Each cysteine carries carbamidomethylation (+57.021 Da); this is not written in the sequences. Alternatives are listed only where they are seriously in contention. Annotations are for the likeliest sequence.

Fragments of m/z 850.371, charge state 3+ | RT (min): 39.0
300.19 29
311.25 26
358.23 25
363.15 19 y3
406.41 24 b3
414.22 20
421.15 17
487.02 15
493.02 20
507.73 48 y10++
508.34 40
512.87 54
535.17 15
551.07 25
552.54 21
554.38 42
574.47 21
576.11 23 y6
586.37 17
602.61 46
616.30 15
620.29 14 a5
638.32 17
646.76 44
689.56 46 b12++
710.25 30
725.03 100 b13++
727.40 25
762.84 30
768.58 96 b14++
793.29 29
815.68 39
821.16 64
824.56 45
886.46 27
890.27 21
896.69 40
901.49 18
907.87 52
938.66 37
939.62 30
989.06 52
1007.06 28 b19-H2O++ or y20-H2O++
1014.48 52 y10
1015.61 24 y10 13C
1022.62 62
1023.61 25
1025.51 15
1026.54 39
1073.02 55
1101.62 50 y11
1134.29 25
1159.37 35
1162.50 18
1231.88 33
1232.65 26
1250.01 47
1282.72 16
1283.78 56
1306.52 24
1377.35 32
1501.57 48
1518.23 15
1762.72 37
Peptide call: YQNLENDEDGAQASPEPDGGVSTR (0.90)
Modifications: none; Elemental formula: C103H157N31O45; Backbone bonds with an ion: 6 of 23; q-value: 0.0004

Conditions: Sample: Sus scrofa domesticus. Protease: trypsin. Fragment spectra were generated by CID and measured on LTQ Orbitrap Velos. Fragments were measured at unit resolution, so match them within 0.5 m/z.